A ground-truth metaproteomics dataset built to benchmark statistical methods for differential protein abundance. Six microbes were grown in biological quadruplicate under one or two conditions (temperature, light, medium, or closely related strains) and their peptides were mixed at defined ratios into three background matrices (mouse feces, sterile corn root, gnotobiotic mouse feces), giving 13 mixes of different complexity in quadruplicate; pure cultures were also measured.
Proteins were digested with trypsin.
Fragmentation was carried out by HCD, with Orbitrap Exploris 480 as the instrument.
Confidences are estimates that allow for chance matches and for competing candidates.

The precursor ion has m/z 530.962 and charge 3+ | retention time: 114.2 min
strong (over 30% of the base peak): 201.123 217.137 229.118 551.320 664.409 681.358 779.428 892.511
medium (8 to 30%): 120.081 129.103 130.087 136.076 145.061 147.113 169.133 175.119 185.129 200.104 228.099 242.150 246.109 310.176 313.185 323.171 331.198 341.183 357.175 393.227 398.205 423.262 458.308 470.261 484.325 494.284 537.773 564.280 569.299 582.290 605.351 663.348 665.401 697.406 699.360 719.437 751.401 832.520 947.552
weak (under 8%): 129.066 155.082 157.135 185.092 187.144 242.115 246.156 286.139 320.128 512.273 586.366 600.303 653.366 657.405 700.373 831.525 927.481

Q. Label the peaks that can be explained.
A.
y1	147.113
y2	310.176
y3	423.262
y5	551.320
y6	664.409
y7	779.428
y8	892.511
b2	145.061
b3	246.109
b7	600.303
b8	699.360
b10	927.481
y1-H2O	129.103
y1-NH3	130.087
b3-H2O	228.099
b4-H2O	341.183
b5-H2O	398.205
b7-H2O	582.290
b8-H2O	681.358
internal GA	129.066
internal GP	155.082
internal AL-CO	157.135
internal PS	185.092
internal AL	185.129
internal ID-CO	201.123
internal ID	229.118
internal GPS	242.115
internal IGA	242.150
internal DIG	286.139
internal DIGA	357.175
internal PSVID	512.273
imm(Y)	136.076

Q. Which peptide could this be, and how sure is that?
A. {"SGTIGPSVIDIGALYK": 0.99}

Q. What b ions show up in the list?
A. b2, b3, b7, b8 and b10.

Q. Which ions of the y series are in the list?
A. y1, y2, y3, y5, y6, y7 and y8.